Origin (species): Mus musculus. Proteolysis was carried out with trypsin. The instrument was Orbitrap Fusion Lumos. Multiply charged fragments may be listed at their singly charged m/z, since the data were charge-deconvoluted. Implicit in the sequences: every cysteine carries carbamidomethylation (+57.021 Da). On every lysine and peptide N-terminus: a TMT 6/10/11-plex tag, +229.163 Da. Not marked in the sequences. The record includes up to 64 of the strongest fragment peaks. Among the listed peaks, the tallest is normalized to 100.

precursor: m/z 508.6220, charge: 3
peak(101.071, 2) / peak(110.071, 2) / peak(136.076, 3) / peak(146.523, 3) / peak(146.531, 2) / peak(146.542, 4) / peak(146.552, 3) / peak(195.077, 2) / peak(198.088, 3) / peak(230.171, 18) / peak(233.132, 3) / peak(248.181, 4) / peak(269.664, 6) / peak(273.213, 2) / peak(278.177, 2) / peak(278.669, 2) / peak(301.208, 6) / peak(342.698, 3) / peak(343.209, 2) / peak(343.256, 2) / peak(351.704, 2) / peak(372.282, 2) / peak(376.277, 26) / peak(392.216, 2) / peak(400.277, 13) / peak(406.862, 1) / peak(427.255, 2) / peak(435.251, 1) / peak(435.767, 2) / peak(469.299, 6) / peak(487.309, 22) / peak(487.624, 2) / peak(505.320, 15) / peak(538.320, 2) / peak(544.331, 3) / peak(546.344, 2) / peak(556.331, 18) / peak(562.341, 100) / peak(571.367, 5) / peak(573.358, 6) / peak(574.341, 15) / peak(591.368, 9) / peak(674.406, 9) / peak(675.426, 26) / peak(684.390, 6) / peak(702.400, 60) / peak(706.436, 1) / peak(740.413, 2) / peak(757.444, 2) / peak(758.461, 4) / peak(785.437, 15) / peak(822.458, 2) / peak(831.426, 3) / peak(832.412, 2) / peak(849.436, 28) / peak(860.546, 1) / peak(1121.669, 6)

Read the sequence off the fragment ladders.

The neutral mass is 1522.844 Da for the 3+ precursor at m/z 508.6220.

From the C-terminus, the y series, with water plus one proton (19.018) as its origin:
y1 376.277: +357.259 = K(+229.16)
y2 505.320: +129.043 = maybe E
y3 562.341: +57.021 = G
y4 675.426: +113.085 = L/I
y5 822.458: +147.032 = M(+15.99)
Between the last y ion and the whole peptide (MH+): 701.39 = an unassigned stretch

b fragments, read from the N-terminus, starting with one proton (1.007):
b1 301.208: +300.201 = A with the terminal +229.16
b2 400.277: +99.069 = V
b3 487.309: +87.032 = S
b4 574.341: +87.032 = S
b5 702.400: +128.059 = Q
b6 849.436: +147.036 = M(+15.99)

Partial sequence: AVSSQM[Oxidation]LG[gap 129.043]K. Leu and Ile weigh the same, so both are written L.

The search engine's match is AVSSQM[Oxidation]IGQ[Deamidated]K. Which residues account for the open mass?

The gap of 129.043 is Q[Deamidated], calculated 129.043.
Peptide mass: 1522.843 Da (calculated).

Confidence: 99%
Annotated peaks: {"y3": 562.34, "b5": 702.40, "b6": 849.44, "y1": 376.28, "y4": 675.43, "b3": 487.31, "b4-H2O": 556.33, "whole tag": 230.17, "b6-CH4SO": 785.44, "y2": 505.32, "b4": 574.34, "b2": 400.28, "a5": 674.41, "b3-H2O": 469.30, "b5-H2O": 684.39, "b1": 301.21, "y5-CH4SO": 758.46, "y3-H2O": 544.33, "b6-H2O": 831.43, "a1": 273.21, "a2": 372.28, "imm(Q)": 101.07, "b6-NH3": 832.41, "y5": 822.46, "a4": 546.34}